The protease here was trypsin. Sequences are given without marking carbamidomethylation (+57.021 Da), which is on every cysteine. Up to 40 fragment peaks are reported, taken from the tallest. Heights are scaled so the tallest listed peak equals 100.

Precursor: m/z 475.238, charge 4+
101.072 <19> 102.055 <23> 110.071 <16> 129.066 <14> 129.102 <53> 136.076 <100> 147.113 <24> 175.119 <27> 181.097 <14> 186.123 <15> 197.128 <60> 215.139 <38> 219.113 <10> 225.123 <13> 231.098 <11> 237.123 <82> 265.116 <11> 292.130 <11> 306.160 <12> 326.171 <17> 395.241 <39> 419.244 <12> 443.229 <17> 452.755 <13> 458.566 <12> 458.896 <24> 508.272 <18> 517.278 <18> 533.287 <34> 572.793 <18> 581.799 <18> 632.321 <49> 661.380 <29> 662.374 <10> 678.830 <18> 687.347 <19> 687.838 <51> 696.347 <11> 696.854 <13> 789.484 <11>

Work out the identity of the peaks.
136.076 is imm(Y) | 237.123 is TY-CO internal | 687.838 is y11-NH3²⁺ | 632.321 is y10²⁺ | 395.241 is y6²⁺ | 215.139 is a2 | 533.287 is y4 | 661.380 is y5 | 175.119 is y1 | 102.055 is a1 | 687.347 is y11-H2O²⁺ | 101.072 is imm(Q) | 581.799 is y9²⁺ | 572.793 is y9-H2O²⁺ | 517.278 is y8²⁺ | 508.272 is y8-H2O²⁺ | 326.171 is b3-H2O | 225.123 is b2-H2O | 696.854 is y11²⁺ M+1 | 452.755 is y7²⁺ | 306.160 is y2 | 419.244 is y3 | 696.347 is y11²⁺ | 231.098 is TE internal | 789.484 is y6 | 292.130 is YQ internal | 265.116 is TY internal

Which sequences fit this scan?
{"ELTYQTEEDKKNLMR": 0.99}

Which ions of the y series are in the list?
y1, y2, y3, y4, y5, y6, y7, y8, y9, y10 and y11.

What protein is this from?
Myosin-6 (Myh6, Q02566), residues 1851 to 1865.

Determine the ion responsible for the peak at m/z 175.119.
m/z 175.119 corresponds to y1, i.e. the last residue (R), charge 1+.